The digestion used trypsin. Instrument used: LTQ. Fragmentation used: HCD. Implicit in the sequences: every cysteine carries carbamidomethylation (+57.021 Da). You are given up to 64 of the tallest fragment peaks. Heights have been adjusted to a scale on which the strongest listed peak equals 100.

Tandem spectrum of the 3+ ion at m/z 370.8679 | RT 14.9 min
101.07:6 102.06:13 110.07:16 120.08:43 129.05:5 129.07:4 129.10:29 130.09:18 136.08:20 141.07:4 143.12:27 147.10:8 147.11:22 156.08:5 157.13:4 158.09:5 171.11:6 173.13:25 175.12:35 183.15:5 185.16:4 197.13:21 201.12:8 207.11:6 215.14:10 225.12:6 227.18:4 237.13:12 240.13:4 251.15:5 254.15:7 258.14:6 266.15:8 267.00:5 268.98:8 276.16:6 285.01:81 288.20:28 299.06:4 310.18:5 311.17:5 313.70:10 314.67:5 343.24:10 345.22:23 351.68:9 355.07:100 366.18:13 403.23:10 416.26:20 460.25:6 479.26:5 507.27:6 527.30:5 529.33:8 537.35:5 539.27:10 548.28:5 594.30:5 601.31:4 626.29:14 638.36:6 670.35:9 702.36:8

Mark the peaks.
immonium E at 102.06 | immonium H at 110.07 | y(1)-17 at 158.09 | y(1) at 175.12 | b(2) at 237.13 | b(4)^2 at 240.13 | y(2) at 288.20 | y(3) at 345.22 | b(3) at 366.18 | y(4) at 416.26 | b(4) at 479.26 | y(5)-18 at 527.30 | b(5)-18 at 548.28

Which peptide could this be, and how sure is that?
VHELSEAGLR - 99%